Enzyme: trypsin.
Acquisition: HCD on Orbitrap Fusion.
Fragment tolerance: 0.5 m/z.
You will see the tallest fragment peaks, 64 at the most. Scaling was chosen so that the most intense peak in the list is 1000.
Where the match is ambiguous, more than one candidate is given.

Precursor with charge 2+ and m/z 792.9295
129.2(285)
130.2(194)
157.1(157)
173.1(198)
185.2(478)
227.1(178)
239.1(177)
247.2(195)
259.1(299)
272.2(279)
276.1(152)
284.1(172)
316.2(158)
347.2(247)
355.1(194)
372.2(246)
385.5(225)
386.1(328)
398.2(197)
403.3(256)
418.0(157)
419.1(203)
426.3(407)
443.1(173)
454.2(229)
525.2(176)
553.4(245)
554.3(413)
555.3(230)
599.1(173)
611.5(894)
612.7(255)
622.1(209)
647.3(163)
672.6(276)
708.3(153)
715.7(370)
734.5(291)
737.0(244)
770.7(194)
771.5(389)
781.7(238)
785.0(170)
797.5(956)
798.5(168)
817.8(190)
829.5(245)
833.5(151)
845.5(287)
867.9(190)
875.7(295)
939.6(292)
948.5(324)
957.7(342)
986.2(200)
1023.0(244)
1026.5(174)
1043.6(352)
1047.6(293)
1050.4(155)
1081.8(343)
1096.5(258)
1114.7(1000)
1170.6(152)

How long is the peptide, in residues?
Peptide length = 16 residues.

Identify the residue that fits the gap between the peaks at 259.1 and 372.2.
The distance between the peaks is 113.1, which fits the residue mass of leucine or isoleucine (L/I), 113.1.

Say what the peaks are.
272.2 = y2 +PR | 386.1 = y3 +N | 554.3 = y5 +PA | 611.5 = y6 +G | 797.5 = y8 +SV | 1043.6 = y10 +FV | 1114.7 = y11 +A | 259.1 = b3 +SGN | 372.2 = b4 +L | 157.1 = y1-H2O | 355.1 = b4-NH3 | 454.2 = b5-NH3 | 525.2 = b6-NH3 | 798.5 = y8 M+1

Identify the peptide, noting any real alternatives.
SGNLVAFVSVGPANPR (0.99)

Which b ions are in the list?
b3 and b4.

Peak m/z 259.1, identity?
The peak at m/z 259.1 is b3: the first 3 residues (SGN), charge 1+.

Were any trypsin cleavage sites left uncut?
Missed sites: 0.

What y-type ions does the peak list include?
y2, y3, y5, y6, y8, y10 and y11.